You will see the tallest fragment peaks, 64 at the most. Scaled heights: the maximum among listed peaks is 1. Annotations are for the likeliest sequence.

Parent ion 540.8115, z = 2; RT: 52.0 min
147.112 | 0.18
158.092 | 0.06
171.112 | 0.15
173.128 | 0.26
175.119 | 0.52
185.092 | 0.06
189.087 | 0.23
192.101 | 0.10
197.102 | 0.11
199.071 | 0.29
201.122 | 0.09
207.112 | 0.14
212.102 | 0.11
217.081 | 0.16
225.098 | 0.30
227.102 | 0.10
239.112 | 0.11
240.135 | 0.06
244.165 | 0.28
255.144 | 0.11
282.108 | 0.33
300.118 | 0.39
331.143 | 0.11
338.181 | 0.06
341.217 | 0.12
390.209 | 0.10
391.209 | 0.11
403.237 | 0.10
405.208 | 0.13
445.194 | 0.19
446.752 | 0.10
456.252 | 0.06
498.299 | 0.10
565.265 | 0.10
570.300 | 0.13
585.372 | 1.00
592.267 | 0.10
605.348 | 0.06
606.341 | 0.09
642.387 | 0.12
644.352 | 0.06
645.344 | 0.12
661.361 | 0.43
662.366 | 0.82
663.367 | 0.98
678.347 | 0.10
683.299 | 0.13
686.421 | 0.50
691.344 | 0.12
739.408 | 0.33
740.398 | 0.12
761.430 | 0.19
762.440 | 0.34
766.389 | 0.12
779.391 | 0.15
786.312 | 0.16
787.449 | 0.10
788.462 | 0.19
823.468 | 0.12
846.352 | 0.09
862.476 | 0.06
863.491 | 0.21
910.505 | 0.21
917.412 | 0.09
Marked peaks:
y(1) 175.119
y(5) 585.372
y(6) 686.421
y(7) 823.468
y(8) 910.505
b(2) 171.112
y(1)-NH3 158.092
y(7)-H2O^2+ 403.237
y(8)-H2O^2+ 446.752
b(3)-H2O 240.135
Peptide: VASHTPSLLR - very high, 99%
Formula: C47H81N15O14; Mass error: -0.3 ppm; Matched intensity: 22%; Protein: BH3-interacting domain death agonist (BID, P55957); Protein positions: 159-168; Species: Homo sapiens; Order taken from the database: V1-A2, P6-L9

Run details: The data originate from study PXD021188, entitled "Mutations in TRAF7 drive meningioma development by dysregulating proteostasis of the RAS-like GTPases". Biological source: Homo sapiens. The peptides come from proteins digested with trypsin. Recorded on Q Exactive HF.